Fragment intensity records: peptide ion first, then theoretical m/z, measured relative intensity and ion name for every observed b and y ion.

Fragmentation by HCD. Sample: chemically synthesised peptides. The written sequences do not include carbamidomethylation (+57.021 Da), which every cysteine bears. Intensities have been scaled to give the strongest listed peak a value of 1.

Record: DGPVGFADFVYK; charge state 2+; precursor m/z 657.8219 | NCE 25
147.113   0.050 y(1)
270.108   0.080 b(3)
310.176   0.110 y(2)
369.177   0.250 b(4)
409.245   0.030 y(3)
426.198   0.110 b(5)
556.313   0.040 y(4)
571.798   0.780 y(10)^2
573.267   0.060 b(6)
600.308   0.080 y(11)^2
644.304   0.030 b(7)
671.340   0.060 y(5)
742.377   0.220 y(6)
759.331   0.010 b(8)
889.445   0.280 y(7)
906.399   0.010 b(9)
946.467   1.000 y(8)
1005.468   0.040 b(10)
1045.535   0.090 y(9)
1142.588   0.020 y(10)
1168.531   0.020 b(11)

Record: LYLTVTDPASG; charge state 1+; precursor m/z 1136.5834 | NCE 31
234.108   0.060 y(3)
277.155   1.000 b(2)
331.161   0.890 y(4)
390.239   0.330 b(3)
446.188   0.160 y(5)
491.286   0.410 b(4)
590.355   0.160 b(5)
806.429   0.100 b(7)

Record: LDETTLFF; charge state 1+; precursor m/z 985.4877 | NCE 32
229.118   1.000 b(2)
313.155   0.757 y(2)
358.161   1.000 b(3)
459.209   0.514 b(4)
560.256   0.729 b(5)
673.340   0.378 b(6)

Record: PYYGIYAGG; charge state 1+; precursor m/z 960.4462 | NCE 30
204.098   0.020 y(3)
261.123   0.630 b(2)
367.161   0.090 y(4)
424.187   0.330 b(3)
480.245   0.010 y(5)
481.208   1.000 b(4)
594.292   0.340 b(5)
700.330   0.030 y(7)
757.356   0.130 b(6)
828.393   0.050 b(7)

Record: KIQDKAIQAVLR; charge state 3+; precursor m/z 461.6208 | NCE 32
175.119   0.250 y(1)
194.139   0.010 y(3)^2
242.186   0.050 b(2)
288.203   0.170 y(2)
293.687   0.030 y(5)^2
342.706   0.070 b(6)^2
350.229   0.030 y(6)^2
370.245   0.070 b(3)
385.748   0.100 y(7)^2
387.271   0.280 y(3)
399.248   0.060 b(7)^2
449.795   0.130 y(8)^2
458.309   0.950 y(4)
463.277   0.020 b(8)^2
485.272   0.140 b(4)
498.795   0.030 b(9)^2
507.309   0.100 y(9)^2
571.338   0.200 y(10)^2
586.367   1.000 y(5)
613.367   0.090 b(5)
627.880   0.280 y(11)^2
684.404   0.140 b(6)
699.451   0.310 y(6)
770.488   0.280 y(7)
797.488   0.030 b(7)
898.583   0.070 y(8)
996.584   0.010 b(9)
1013.610   0.120 y(9)

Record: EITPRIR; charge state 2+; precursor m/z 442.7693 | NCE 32
175.119   0.800 y(1)
243.134   0.523 b(2)
271.182   0.508 y(4)^2
288.203   0.200 y(2)
321.706   0.385 y(5)^2
378.248   1.000 y(6)^2
541.357   0.677 y(4)
597.336   0.308 b(5)
642.405   0.631 y(5)
710.420   0.138 b(6)

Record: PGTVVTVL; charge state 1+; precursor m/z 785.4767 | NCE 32
155.081   0.080 b(2)
231.170   0.040 y(2)
256.129   0.470 b(3)
355.198   1.000 b(4)
431.286   0.010 y(4)
454.266   0.570 b(5)
555.314   0.300 b(6)
654.382   0.120 b(7)

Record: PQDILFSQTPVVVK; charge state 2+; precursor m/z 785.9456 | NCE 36
147.113   0.120 y(1)
226.119   0.320 b(2)
246.181   0.130 y(2)
341.146   1.000 b(3)
345.250   0.120 y(3)
454.230   0.320 b(4)
541.371   0.450 y(5)
567.314   0.090 b(5)
642.419   0.080 y(6)
714.382   0.060 b(6)
770.477   0.020 y(7)
857.509   0.150 y(8)
929.473   0.020 b(8)
1004.578   0.190 y(9)
1030.520   0.030 b(9)
1117.662   0.120 y(10)
1230.746   0.030 y(11)
1345.773   0.040 y(12)

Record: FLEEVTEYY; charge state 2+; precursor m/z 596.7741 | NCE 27
182.081   1.000 y(1)
261.160   0.090 b(2)
345.145   0.470 y(2)
390.202   0.040 b(3)
519.245   0.120 b(4)
575.235   0.060 y(4)
618.313   0.100 b(5)
719.361   0.060 b(6)
848.404   0.150 b(7)
1011.467   0.050 b(8)

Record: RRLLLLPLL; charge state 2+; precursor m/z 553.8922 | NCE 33
132.102   0.079 y(1)
245.186   0.118 y(2)
270.192   0.013 b(4)^2
326.734   0.197 b(5)^2
342.239   0.710 y(3)
383.277   0.763 b(6)^2
431.803   1.000 b(7)^2
455.323   0.092 y(4)
488.345   0.960 b(8)^2
539.378   0.053 b(4)
652.462   0.171 b(5)
765.546   0.579 b(6)
950.676   0.026 y(8)
975.683   0.053 b(8)

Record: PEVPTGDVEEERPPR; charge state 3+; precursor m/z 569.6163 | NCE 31
227.103   0.390 b(2)
326.171   0.120 b(3)
369.224   0.030 y(3)
506.265   0.080 y(8)^2
525.326   0.020 y(4)
592.289   0.030 y(10)^2
642.813   0.050 y(11)^2
691.339   1.000 y(12)^2
740.873   0.250 y(13)^2
805.394   0.090 y(14)^2

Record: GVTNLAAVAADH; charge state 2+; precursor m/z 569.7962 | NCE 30
156.077   0.240 y(1)
157.097   0.170 b(2)
258.145   0.090 b(3)
271.104   0.200 y(2)
342.141   0.190 y(3)
372.188   0.080 b(4)
413.178   0.430 y(4)
485.272   0.190 b(5)
491.751   0.020 y(10)^2
512.246   0.270 y(5)
556.309   0.050 b(6)
583.283   0.630 y(6)
627.346   0.040 b(7)
654.321   1.000 y(7)
767.405   0.290 y(8)
881.448   0.120 y(9)
982.495   0.130 y(10)
983.516   0.040 b(11)